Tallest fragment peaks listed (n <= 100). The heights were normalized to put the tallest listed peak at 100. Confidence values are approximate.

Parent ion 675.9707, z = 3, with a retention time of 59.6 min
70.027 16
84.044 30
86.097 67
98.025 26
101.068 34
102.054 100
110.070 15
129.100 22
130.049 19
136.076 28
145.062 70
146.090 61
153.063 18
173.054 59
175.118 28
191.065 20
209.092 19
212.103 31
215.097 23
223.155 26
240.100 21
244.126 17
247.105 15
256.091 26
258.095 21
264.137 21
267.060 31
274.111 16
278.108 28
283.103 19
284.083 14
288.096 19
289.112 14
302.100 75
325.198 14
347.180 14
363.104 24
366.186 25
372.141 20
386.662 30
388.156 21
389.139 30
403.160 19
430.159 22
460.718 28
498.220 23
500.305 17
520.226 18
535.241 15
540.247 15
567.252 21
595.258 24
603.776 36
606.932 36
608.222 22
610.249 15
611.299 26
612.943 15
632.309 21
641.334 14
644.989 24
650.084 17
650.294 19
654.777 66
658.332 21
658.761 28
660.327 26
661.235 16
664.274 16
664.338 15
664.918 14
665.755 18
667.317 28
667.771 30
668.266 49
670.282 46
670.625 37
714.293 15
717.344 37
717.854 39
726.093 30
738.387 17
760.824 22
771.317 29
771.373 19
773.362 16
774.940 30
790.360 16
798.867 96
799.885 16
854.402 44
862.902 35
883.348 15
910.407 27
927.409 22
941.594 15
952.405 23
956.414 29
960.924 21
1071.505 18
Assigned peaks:
m/z 84.044: imm(E-H2O)
m/z 86.097: imm(L/I)
m/z 102.054: imm(E)
m/z 110.070: imm(H)
m/z 136.076: imm(Y)
m/z 145.062: a(2)
m/z 173.054: b(2)
m/z 175.118: y(1)
m/z 284.083: b(3)-H2O
m/z 302.100: b(3)
m/z 430.159: b(4)
m/z 498.220: y(3)
m/z 535.241: y(8)++
m/z 595.258: y(9)-NH3++
m/z 603.776: y(9)++
m/z 611.299: y(4)
m/z 660.327: y(10)++
m/z 670.282: parent-NH3+++
m/z 717.344: y(11)++
m/z 771.317: y(5)
m/z 790.360: y(12)-NH3++
m/z 798.867: y(12)++
m/z 854.402: y(13)-NH3++
m/z 862.902: y(13)++
m/z 927.409: y(14)++
m/z 956.414: y(7)
Likeliest peptide: N(+0.98)GEQYNLHIGQC(+57.02)IYC(+57.02)R
P(correct): 0.98
Modified residues: deamidation on N1, carbamidomethylation on C12 and carbamidomethylation on C15; Chemical formula: C85H128N26O28S2; Monoisotopic mass: 2024.8833 Da; Precursor mass error: +3.4 ppm; Intensity explained: 37%; Cleavages seen: 12 of 15; Species: Haloferax mediterranei; Observed mass: 2024.890 Da; Order taken from the database: N1-G2, G10-Q11, Y14-C15

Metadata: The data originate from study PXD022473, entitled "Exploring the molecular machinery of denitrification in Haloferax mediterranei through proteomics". The sample under study is from Haloferax mediterranei ATCC 33500. Sample conditions: strain: R-4 (ATCC 33500); material: membrane fraction (detergent micelles); genotype: wild type; treatment: anaerobic with 50 mM nitrate (denitrifying); time: 6 days anaerobic incubation; medium: 20% salt water with 0.5% yeast extract; extract: Triton X-100 solubilised membrane proteins; method: reversed-phase peptide LC, positive ESI QTOF, Auto MS/MS. The proteins were cleaved with trypsin. Fragmentation was carried out by CID.